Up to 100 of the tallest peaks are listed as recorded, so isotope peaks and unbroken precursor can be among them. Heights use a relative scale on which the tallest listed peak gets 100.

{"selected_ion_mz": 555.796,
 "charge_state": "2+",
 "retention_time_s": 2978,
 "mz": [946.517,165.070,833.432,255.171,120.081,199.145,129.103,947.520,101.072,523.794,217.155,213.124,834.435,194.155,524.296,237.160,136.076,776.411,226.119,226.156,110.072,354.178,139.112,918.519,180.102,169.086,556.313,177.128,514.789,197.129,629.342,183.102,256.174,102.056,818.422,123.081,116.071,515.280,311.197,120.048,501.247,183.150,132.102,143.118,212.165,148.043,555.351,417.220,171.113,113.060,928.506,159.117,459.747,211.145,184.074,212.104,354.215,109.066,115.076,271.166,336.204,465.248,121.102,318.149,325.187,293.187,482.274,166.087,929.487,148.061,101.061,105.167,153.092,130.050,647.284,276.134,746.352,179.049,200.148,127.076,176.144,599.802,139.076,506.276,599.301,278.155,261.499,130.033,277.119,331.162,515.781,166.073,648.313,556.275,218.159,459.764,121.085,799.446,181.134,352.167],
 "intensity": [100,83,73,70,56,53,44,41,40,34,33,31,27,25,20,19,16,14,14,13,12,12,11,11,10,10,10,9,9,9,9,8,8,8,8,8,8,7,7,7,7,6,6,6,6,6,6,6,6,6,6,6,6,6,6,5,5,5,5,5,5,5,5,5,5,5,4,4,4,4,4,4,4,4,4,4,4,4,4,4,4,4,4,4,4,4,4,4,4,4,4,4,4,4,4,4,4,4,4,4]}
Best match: KPQQFFGLM(+15.99)-(-0.98) (0.99)
Modifications: oxidation on M9 and amidation on the C-terminus
Formula: C52H79N13O12S
Monoisotopic mass: 1109.5692 Da
Intensity explained: 47%
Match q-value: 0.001
Source protein: Protachykinin-1 (Tac1, P41539)
Protein positions: 60-68
Measured neutral mass: 1109.577 Da
Identified fragments:
- y1, 165.070
- y2, 278.155
- b2, 226.156
- b3, 354.215
- b4, 482.274
- b5, 629.342
- b6, 776.411
- b7, 833.432
- b7(2+), 417.220
- b8, 946.517
- b3-H2O, 336.204
- b4-NH3, 465.248
- b8-H2O, 928.506
- b8-NH3, 929.487
- a8, 918.519
- prec-CH4SO(2+), 523.794
- internal FFG, 352.167
- internal PQQ, 354.178
- internal PQQF, 501.247
- internal PQQFF, 648.313
- Imm-Q, 101.072
- Imm-F, 120.081
- Imm-F+i, 121.085
- y1+i, 166.073
- prec-CH4SO(2+)+i, 524.296
- b7+i, 834.435
- b8+i, 947.520

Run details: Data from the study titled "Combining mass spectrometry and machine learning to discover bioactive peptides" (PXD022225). The biological material was derived from Mus musculus. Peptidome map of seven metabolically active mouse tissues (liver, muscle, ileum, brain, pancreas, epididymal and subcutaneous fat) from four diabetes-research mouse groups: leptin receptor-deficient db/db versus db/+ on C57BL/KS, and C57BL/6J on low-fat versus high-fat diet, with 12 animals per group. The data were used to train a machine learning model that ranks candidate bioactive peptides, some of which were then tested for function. The sample: material: brain; strain: C57BL/KS; genotype: Lepr db/+; health: lean control; time: age 15 weeks. Protease treatment was omitted before the peptides were measured. The peptide ions were fragmented by HCD.